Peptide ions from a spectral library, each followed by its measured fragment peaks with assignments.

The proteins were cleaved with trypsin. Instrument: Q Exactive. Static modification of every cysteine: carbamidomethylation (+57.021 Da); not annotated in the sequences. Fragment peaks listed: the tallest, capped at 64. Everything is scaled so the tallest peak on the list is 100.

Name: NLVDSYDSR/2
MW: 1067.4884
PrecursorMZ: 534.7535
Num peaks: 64
101.071 4
102.056 3
110.072 7
112.087 4 immonium R-NH3
115.087 4
116.071 3
120.082 4
129.103 18
130.061 3
130.086 7
136.076 21 immonium Y
138.092 6
141.103 11
145.097 9
147.113 7
155.118 21
158.093 11 y1-NH3
171.113 2
173.093 2
173.129 2
175.119 25 y1
183.113 25
183.149 8
185.165 5
187.108 2 int. VD-CO
199.180 2
200.140 100 a2
201.124 2
203.067 4 int. DS
211.108 2 b2-NH3
211.144 4
215.102 2 int. VD
223.108 4 int. SY-CO
227.114 3
228.135 23 b2
233.129 8
245.125 8 y2-NH3
251.102 3 int. SY
261.124 3
262.152 82 y2
268.166 6
272.135 5
312.193 3
327.203 7 b3
348.119 2 int. DSY-H2O
357.249 4
360.152 4 y3-NH3
366.131 2 int. DSY
377.176 4 y3
505.223 2
527.306 2
627.275 44 y5
634.315 2
709.364 4
724.288 3 y6-H2O
725.281 2 y6-NH3
742.301 41 y6
763.355 2
799.500 5
808.429 2
823.358 2 y7-H2O
841.369 37 y7
964.429 8
1065.472 4
Assignment confidence: 0.99

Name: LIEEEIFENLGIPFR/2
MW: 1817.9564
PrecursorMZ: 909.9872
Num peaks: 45
102.055 4 immonium E
112.130 4
120.081 12 immonium F
136.076 4
175.119 21 y1
199.181 57 a2
213.088 4
215.139 4 int. IE-CO
217.134 5 int. PF-CO
227.176 28 b2
229.236 3
231.095 3 int. EE-CO
241.081 12 int. EE-H2O
243.134 14 int. IE
245.127 5 int. PF
259.093 18 int. EE
262.507 2
277.119 3 int. FE
283.202 3
305.159 4 y2-NH3
352.114 5
356.218 6 b3
370.125 8 int. EEE-H2O
372.176 11 int. IEE
388.136 19 int. EEE
402.214 24 y3-NH3
419.241 100 y3
483.210 4
485.261 4 b4
501.220 12 int. IEEE
532.323 5 y4
589.347 31 y5
614.309 9 b5
702.427 6 y6
816.472 21 y7
945.512 24 y8
1010.496 4
1092.581 78 y9
1205.668 31 y10
1206.654 12
1334.709 12 y11
1335.694 13
1463.729 21
1592.769 12
1795.648 5
Assignment confidence: 0.99

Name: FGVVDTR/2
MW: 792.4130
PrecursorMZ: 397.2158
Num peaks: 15
108.202 4
110.072 9
120.081 100 immonium F
129.103 15
136.075 5
171.150 6
175.119 12 y1
211.332 5
259.141 10 y2-NH3
276.167 86 y2
303.668 13
359.680 10
490.270 8 y4
556.110 9
646.353 40 y6
Assignment confidence: 0.98

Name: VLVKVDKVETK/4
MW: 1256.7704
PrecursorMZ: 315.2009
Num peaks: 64
112.087 3
116.071 2 y2-NH3^2+
127.015 3
129.103 100 y1-H2O
129.112 2
130.087 8 y1-NH3
142.098 2
147.113 7 y1
158.092 2
175.120 17
183.114 3
183.149 4
185.129 2
185.166 21 a2
198.928 9
200.139 10
201.124 3
204.132 2
210.161 3
213.124 2
213.161 2 b2
214.130 30
216.939 3
221.945 4
223.064 7
226.119 3
228.171 3
229.119 2
230.149 2 y2-H2O
238.955 12
248.161 15 y2
256.167 2
263.653 10
274.019 2
274.188 18
281.197 3
288.204 18
292.915 3
297.094 2
298.657 3
299.062 3
325.189 2
343.198 10
353.364 2
359.194 6 y3-H2O
371.264 3
389.213 3
396.268 3
403.231 15
414.270 2
424.264 5
440.884 6
442.264 5
444.136 5
476.271 9 y4
500.250 3
649.983 2
702.386 3
719.394 10 y6
720.382 3
818.459 8 y7
819.451 3
1046.174 3
1156.484 3
Assignment confidence: 0.99